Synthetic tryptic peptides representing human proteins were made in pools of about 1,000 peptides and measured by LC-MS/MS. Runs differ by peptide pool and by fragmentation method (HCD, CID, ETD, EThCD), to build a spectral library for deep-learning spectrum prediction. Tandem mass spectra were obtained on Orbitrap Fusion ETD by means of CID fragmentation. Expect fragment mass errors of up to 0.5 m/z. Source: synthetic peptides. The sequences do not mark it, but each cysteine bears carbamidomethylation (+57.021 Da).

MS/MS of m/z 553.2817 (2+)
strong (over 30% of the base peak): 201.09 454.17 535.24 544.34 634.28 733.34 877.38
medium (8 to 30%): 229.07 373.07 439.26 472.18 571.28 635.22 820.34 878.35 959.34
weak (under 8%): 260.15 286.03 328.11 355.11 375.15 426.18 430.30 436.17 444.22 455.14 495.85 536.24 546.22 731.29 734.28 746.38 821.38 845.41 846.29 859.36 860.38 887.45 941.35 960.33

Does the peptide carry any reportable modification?
No, none.

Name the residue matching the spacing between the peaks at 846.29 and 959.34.
The gap comes to 113.05. The residue that fits is leucine or isoleucine (L/I), residue mass 113.08.

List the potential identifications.
1) DLGSVVCDIK, secure

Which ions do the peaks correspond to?
260.15 (y2) | 375.15 (y3) | 535.24 (y4) | 634.28 (y5) | 733.34 (y6) | 820.34 (y7) | 877.38 (y8) | 439.26 (y8++) | 495.85 (y9++) | 229.07 (b2) | 286.03 (b3) | 373.07 (b4) | 472.18 (b5) | 571.28 (b6) | 731.29 (b7) | 846.29 (b8) | 959.34 (b9) | 859.36 (y8-H2O) | 355.11 (b4-H2O) | 454.17 (b5-H2O) | 941.35 (b9-H2O) | 201.09 (a2) | 444.22 (a5) | 544.34 (parent-H2O++) | 455.14 (b5-H2O isotope) | 536.24 (y4 isotope) | 635.22 (y5 isotope) | 734.28 (y6 isotope) | 821.38 (y7 isotope) | 878.35 (y8 isotope) | 960.33 (b9 isotope)

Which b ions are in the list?
b2, b3, b4, b5, b6, b7, b8 and b9.

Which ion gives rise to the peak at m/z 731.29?
The ion b7 accounts for m/z 731.29: the first 7 residues (DLGSVVC), charge 1+.

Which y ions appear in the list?
y2, y3, y4, y5, y6, y7, y8 and y9.